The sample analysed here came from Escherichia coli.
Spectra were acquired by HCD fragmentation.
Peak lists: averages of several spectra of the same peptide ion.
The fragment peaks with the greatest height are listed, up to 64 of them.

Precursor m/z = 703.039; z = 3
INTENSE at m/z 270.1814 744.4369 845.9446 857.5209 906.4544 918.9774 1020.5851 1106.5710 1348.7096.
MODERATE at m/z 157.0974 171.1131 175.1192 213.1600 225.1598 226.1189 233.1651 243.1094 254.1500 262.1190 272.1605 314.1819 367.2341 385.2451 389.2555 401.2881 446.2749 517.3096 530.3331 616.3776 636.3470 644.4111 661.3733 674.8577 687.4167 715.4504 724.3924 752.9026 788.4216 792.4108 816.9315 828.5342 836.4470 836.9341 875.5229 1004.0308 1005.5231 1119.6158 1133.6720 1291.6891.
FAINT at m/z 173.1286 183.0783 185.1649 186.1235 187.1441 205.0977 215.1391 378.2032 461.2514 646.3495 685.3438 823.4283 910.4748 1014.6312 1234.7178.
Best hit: VGLFGGAGVGK[+58.0055]TVNMMELIR [99%]
Chemical formula: C92H155N25O27S2; Bonds covered: 10 of 19; Protein match: ATP synthase subunit beta (atpD, P0ABB4); Organism: Escherichia coli
What each peak is:
y9 1106.57
y7 906.45
b3 270.18
y8 1005.52
y1 175.12
y5 661.37
b2 157.10
y6 792.41
internal GGAG 243.11
internal FGG 262.12
y3 401.29
y16-H2O^2 836.93
y4 530.33